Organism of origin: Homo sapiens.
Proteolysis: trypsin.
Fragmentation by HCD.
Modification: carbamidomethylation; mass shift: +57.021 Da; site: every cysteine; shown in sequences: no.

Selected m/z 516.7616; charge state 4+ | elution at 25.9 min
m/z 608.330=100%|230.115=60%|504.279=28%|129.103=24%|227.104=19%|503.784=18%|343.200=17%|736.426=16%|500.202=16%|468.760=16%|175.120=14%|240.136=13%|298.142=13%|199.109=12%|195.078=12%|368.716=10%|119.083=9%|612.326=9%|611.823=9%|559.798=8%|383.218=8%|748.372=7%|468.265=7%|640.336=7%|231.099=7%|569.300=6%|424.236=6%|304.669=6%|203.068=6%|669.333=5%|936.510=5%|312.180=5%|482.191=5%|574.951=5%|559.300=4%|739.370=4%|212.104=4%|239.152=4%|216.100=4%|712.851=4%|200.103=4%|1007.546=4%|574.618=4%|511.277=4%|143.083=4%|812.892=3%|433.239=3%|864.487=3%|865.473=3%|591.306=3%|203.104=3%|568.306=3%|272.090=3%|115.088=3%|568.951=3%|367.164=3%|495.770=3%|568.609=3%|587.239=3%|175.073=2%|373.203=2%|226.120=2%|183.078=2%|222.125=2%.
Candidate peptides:
  TQIPEASDSQAAQ(deam)KPQAHR (confidence 0.99)
Chemical formula: C85H138N28O32 | Calculated monoisotopic mass: 2063.0032 Da | Explained intensity: 77%
Fragment assignments: 175.120 [y1], 312.180 [y2], 383.218 [y3], 511.277 [y4], 608.330 [y5], 304.669 [y5(2+)], 736.426 [y6], 368.716 [y6(2+)], 865.473 [y7], 433.239 [y7(2+)], 936.510 [y8], 468.760 [y8(2+)], 1007.546 [y9], 504.279 [y9(2+)], 568.306 [y10(2+)], 611.823 [y11(2+)], 669.333 [y12(2+)], 712.851 [y13(2+)], 748.372 [y14(2+)], 812.892 [y15(2+)], 574.618 [y16(3+)], 230.115 [b2], 343.200 [b3], 569.300 [b5], 640.336 [b6], 591.306 [y5-NH3], 559.798 [y10-NH3(2+)], 739.370 [y14-H2O(2+)], 212.104 [b2-H2O], 115.088 [int AA-CO], 143.083 [int AA], 175.073 [int SD-CO], 199.109 [int PE-CO], 200.103 [int QA], 203.068 [int SD], 216.100 [int SQ], 226.120 [int PQ], 227.104 [int PE], 298.142 [int PEA], 500.202 [int PEASD], 587.239 [int PEASDS], 574.951 [y16(3+) isotope], 612.326 [y11(2+) isotope]